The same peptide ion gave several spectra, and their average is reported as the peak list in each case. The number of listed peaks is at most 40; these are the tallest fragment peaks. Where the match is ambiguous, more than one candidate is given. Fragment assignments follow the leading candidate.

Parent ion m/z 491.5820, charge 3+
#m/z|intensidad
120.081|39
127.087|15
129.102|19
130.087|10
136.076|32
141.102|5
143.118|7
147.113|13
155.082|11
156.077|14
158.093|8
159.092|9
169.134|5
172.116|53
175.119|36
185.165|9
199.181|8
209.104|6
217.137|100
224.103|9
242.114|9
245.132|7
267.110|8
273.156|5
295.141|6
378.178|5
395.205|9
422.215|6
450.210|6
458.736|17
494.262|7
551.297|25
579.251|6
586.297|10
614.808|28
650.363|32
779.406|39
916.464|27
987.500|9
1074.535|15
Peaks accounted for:
y1 +R	175.119
y3 +GY	395.205
y5 +GV	551.297
y6 +V	650.363
y7 +E	779.406
y8 +H	916.464
y8²⁺	458.736
y9 +A	987.500
y10 +S	1074.535
y11²⁺ +P	586.297
y12²⁺ +G	614.808
b2 +MI	245.132
y1-NH3	158.093
y3-NH3	378.178
a2	217.137
GP-CO internal	127.087
GP internal	155.082
AH internal	209.104
GPS-H2O internal	224.103
GPS internal	242.114
HE internal	267.110
immonium Y	136.076
Sequence: MIGPSAHEVGVGYR
P(correct): 99%
Mods: none | Molecular formula: C64H101N19O19S | Monoisotopic mass: 1471.7242 Da | Intensity explained: 67% | Bonds covered: 10 of 13 | Protein: Fe(3+) dicitrate transport protein FecA (fecA, P13036) | Position in protein: 429-442 | Order not shown by the fragments: M1-I2, G10-V11, G12-Y13

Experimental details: The sample material stems from Escherichia coli. Fragment ions were generated by HCD.